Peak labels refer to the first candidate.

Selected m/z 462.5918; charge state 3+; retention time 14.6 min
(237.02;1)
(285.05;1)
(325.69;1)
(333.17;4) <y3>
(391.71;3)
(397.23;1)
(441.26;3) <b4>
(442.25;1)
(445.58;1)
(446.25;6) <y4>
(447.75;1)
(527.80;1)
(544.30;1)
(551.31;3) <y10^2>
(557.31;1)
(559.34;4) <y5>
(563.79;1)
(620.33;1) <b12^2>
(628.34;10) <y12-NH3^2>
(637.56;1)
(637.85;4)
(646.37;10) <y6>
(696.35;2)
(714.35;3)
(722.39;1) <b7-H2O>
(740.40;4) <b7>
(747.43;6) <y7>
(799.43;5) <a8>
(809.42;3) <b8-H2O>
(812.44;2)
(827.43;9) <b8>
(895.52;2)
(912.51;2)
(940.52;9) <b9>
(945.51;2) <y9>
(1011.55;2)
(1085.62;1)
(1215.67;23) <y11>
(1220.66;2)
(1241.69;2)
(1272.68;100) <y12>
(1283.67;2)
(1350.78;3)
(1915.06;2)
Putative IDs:
* LGNRPTTSILADK (0.99)
Theoretical neutral mass: 1384.7674 Da
Matched intensity: 82%
Backbone bonds with an ion: 10 of 12
Protein's organism: Periconia digitata
Observed mass: 1384.754 Da
Peptide ends: one end was not made by the enzyme
Residues whose order the peaks leave open: P5-T6, A11-D12

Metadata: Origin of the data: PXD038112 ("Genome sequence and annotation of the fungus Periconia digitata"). The sample derives from Periconia digitata. The sample: strain: Y3 (CNCM I-4278); material: mycelium. Proteins were cut into peptides with trypsin. These spectra were measured on timsTOF Pro.